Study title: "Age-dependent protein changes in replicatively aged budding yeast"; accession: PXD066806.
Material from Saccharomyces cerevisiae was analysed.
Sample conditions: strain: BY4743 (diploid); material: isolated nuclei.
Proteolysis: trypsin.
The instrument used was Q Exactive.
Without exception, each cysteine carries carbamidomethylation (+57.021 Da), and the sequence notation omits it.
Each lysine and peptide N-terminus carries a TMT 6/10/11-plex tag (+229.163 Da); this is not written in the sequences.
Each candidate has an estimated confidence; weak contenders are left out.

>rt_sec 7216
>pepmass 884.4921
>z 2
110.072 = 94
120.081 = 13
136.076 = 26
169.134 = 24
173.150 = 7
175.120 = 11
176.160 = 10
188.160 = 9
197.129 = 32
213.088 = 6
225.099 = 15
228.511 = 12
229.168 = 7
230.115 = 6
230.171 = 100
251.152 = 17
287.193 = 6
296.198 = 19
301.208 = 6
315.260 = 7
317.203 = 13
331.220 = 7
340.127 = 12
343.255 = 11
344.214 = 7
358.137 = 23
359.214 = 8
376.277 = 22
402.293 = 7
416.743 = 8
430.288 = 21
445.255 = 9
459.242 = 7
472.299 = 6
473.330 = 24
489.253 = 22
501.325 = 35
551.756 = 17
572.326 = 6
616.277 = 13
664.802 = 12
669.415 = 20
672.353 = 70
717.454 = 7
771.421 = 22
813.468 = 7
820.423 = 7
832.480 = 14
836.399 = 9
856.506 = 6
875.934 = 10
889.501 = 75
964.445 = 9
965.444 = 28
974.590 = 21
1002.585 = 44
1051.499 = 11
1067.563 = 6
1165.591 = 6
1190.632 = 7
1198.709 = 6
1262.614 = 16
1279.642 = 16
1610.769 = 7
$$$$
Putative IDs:
1. SIAPAYGIPVVLHSD 0.99
Elemental formula: C79[13C]4H131N18[15N]O23
Calculated monoisotopic mass: 1766.9770 Da
Precursor mass error: -4.1 ppm
Bond coverage: 9 of 14
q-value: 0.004
Protein match: Fructose-bisphosphate aldolase (FBA1, P14540)
Protein positions: 96-110
Neutral mass: 1766.970 Da
Termini: one end was not made by the enzyme
Order not fixed by the main ion series: P4-A5, P9-V10, V11-L12, H13-D15
Fragment annotation:
110.072	Imm-H
136.076	Imm-Y
230.171	intact tag
296.198	int PVV
317.203	b1
340.127	y3-18
358.137	y3
402.293	a2
430.288	b2
473.330	a3
501.325	b3
669.415	b5
832.480	b6
889.501	b7
974.590	a8
1002.585	b8
1198.709	b10